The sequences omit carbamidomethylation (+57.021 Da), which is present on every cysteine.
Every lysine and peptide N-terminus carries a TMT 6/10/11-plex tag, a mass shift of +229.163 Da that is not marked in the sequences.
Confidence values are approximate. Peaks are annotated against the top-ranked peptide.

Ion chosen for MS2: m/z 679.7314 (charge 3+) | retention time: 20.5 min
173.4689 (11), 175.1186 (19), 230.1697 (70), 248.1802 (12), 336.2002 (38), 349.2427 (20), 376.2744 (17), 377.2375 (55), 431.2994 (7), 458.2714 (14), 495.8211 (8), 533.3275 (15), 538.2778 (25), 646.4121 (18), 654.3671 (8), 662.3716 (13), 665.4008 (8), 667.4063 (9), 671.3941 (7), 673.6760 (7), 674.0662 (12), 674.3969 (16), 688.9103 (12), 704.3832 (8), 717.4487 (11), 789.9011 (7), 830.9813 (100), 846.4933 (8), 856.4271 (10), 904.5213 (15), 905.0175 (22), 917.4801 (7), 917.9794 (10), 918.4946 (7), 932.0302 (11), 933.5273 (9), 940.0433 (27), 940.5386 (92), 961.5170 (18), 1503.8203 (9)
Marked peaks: y1+ (376.2744); y3++ (431.2994); y4++ (495.8211); y7++ (667.4063); y10++ (830.9813); b1+ (377.2375); b4+ (704.3832); a1+ (349.2427); p-NH3+++ (674.0662); tag ion (230.1697); p-NH3+++ M+1 (674.3969)
First choice: FPTELTEEQKK, confident, 99%
Modifications: only the fixed ones
Chemical formula: C84[13C]12H156N17[15N]3O27
Monoisotopic mass: 2036.1762 Da
Error: -1.9 ppm
Share of listed intensity explained: 41%
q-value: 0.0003
Protein match: J domain-containing protein (CTHT_0065710, G0SGB3)
Residues: 358-368
Organism: Chaetomium thermophilum
Likely also present: FGVLAEDTTSDGRPSVR/3 at m/z 679.36, with y1+ (175.1186); y4+ (458.2714); b3+ (533.3275); b4+ (646.4121); y6+ (671.3941); b5+ (717.4487); b6+ (846.4933); b7+ (961.5170)

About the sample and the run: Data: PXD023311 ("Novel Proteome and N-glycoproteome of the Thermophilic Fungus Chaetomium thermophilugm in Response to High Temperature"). The sample analysed here came from Thermochaetoides thermophila. Sample conditions: strain: CGMCC 3.17990; material: mycelium; medium: CCM medium; time: 3 days growth; temperature: 30, 50 and 55 °C mixed in one TMT set; fraction: 18. The enzyme used for digestion was trypsin. Instrument = Q Exactive Plus; fragmentation = HCD.